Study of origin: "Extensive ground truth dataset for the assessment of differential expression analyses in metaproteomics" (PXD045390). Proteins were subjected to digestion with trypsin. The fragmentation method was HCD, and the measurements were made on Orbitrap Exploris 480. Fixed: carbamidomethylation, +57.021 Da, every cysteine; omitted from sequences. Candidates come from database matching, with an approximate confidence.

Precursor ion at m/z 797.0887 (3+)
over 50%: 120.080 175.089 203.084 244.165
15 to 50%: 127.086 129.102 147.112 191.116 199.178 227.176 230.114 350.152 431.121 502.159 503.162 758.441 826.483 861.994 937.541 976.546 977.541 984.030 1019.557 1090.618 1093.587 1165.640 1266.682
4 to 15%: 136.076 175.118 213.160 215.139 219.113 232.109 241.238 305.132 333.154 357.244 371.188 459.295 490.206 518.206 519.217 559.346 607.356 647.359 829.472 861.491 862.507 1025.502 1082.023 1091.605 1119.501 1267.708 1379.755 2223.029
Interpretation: LLLGEGVEKEETDFAAEVAAAVK
Match confidence: high
Formula: C106H173N25O37; Calculated mass: 2388.2424 Da; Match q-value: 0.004
Marked peaks: 120.080 [immonium F], 129.102 [y1-18], 147.112 [y1], 199.178 [a2], 227.176 [b2], 459.295 [y5], 758.441 [y8], 829.472 [y9], 976.546 [y10], 977.541 [y10 13C], 1025.502 [y20^2]